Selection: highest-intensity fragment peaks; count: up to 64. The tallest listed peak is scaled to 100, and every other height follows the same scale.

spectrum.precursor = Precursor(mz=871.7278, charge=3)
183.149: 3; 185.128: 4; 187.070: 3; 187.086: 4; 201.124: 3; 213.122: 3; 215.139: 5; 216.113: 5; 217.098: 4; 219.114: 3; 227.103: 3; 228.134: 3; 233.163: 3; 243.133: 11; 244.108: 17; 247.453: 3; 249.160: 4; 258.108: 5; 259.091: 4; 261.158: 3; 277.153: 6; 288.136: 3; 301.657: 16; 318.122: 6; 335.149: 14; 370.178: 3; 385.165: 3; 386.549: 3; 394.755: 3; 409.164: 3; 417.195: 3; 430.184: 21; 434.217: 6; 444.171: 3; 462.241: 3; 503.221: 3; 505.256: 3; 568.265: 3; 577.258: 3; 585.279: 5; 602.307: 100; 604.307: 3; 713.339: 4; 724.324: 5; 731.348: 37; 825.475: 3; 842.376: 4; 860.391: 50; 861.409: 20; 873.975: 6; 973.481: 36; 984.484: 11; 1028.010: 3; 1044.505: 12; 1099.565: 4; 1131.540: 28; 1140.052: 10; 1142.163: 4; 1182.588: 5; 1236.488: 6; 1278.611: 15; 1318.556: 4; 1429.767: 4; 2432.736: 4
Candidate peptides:
  GWWFSEQEADVFSALEEPAVC[Carbamidomethyl]R 99%
Modifications: carbamidomethylation on C21
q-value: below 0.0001
Precursor neutral mass: 2612.162 Da
Residues the ladder does not order: G1-W2, S5-D10, C21-R22
Ions assigned: 185.128 (int AL), 187.070 (int AD), 215.139 (int LE-CO), 216.113 (a2), 227.103 (int EP), 243.133 (int LE), 244.108 (b2), 258.108 (int EQ), 259.091 (int EE), 301.657 (y5++), 318.122 (y2-NH3), 335.149 (y2), 417.195 (y3-NH3), 430.184 (b3), 434.217 (y3), 444.171 (int QEAD), 505.256 (y4), 577.258 (b4), 585.279 (y5-NH3), 602.307 (y5), 713.339 (y6-H2O), 731.348 (y6), 842.376 (y7-H2O), 860.391 (y7), 973.481 (y8), 1044.505 (y9), 1131.540 (y10), 1236.488 (b10), 1278.611 (y11)

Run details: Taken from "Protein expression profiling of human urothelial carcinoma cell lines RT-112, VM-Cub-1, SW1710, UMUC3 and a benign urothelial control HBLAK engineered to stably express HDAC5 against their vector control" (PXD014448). The biological source of the sample is Homo sapiens. Experimental condition: strain: UM-UC-3; material: cultured cells; genotype: empty vector control; health: urothelial carcinoma; medium: DMEM GlutaMAX with 10% fetal calf serum. Enzymatic digestion was performed using trypsin. Measured on Q Exactive (HCD).